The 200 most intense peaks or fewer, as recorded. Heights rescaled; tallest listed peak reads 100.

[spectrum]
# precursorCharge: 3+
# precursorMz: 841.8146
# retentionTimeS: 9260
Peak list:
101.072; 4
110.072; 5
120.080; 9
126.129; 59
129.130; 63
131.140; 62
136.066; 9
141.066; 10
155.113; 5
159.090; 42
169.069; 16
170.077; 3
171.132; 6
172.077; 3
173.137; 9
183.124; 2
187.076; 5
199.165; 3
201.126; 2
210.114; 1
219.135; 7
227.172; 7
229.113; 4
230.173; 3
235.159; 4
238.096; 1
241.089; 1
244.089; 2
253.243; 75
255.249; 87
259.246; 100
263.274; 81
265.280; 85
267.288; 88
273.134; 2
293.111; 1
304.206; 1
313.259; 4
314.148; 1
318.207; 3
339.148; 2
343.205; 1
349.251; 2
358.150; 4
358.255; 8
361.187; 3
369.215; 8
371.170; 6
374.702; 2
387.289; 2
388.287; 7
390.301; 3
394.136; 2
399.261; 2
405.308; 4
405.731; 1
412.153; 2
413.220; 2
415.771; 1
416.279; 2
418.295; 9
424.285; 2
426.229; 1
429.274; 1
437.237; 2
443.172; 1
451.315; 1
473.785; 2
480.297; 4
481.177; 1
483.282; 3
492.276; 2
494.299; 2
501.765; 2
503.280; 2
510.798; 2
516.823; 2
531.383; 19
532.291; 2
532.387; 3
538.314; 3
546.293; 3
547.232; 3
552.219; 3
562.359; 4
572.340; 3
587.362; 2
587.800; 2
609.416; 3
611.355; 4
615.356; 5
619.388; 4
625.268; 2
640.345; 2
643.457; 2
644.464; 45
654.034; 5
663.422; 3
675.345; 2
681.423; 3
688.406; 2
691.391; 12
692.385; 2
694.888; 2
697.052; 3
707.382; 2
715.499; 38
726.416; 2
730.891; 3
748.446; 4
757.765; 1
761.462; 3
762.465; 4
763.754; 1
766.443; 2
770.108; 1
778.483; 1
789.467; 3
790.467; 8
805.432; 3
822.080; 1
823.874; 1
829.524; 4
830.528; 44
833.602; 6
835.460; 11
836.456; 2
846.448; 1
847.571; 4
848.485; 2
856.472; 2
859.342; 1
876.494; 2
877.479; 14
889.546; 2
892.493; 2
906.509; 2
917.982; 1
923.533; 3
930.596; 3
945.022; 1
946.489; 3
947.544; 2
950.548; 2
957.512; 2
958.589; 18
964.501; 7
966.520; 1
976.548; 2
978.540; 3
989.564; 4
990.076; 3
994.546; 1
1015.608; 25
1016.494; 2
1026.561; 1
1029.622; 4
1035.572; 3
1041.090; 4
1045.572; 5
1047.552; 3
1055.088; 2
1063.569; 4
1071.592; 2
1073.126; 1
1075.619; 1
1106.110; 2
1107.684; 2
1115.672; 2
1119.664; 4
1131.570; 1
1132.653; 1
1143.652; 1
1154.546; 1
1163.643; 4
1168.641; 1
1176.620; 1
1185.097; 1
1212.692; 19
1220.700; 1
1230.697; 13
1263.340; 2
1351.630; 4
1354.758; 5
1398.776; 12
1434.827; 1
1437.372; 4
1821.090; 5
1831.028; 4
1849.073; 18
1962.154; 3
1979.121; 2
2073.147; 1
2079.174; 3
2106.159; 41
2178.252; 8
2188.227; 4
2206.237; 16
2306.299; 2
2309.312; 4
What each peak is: 219.135: y2 +TV, 318.207: y3 +V, 675.345: y6 +EEV, 2106.159: y16, 418.295: b1 +[TMTpro]-I, 531.383: b2 +L, 644.464: b3 +L, 715.499: b4 +A, 830.528: b5 +D, 958.589: b6 +Q, 1015.608: b7 +G, 1143.652: b8 +Q, 1230.697: b9 +S, 1849.073: b11 +WK[TMTpro], 989.564: b12++ +E, 2206.237: b14 +EV, 201.126: y2-H2O, 399.261: y4-H2O, 1212.692: b9-H2O, 1398.776: b10-H2O, 1045.572: b13-NH3++, 2188.227: b14-H2O, 390.301: a1, 930.596: a6, 1115.672: a8, 1821.090: a11, 691.391: internal K[TMTpro]EE, 835.460: internal SWK[TMTpro]E, 101.072: Imm-Q, 159.090: Imm-W, 126.129: reporter, 129.130: reporter, 131.140: reporter, 532.387: b2 M+1, 836.456: internal SWK[TMTpro]E M+1
Putative IDs: {"[TMTpro]-ILLADQGQSWK[TMTpro]EEVVTV": "99%"}
Mods: a TMTpro tag on the N-terminus and a TMTpro tag on K11 | Formula: C102[13C]14H189N23[15N]4O34 | Bonds covered: 13 of 16 | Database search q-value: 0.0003 | Specificity: one end was not made by the enzyme | Order taken from the database: W10-K11, E13-V14, T16-V17

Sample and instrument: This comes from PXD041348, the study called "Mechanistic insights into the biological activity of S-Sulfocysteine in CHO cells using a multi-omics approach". The sample was sourced from Cricetulus griseus. Conditions of this sample: run type: fraction series; strain: CHO-K1 GS; material: cells; extract: tryptic peptides, high pH reversed-phase fraction; fraction: fraction 3. The protein sample was treated with trypsin for digestion. Analysis was carried out on timsTOF Pro.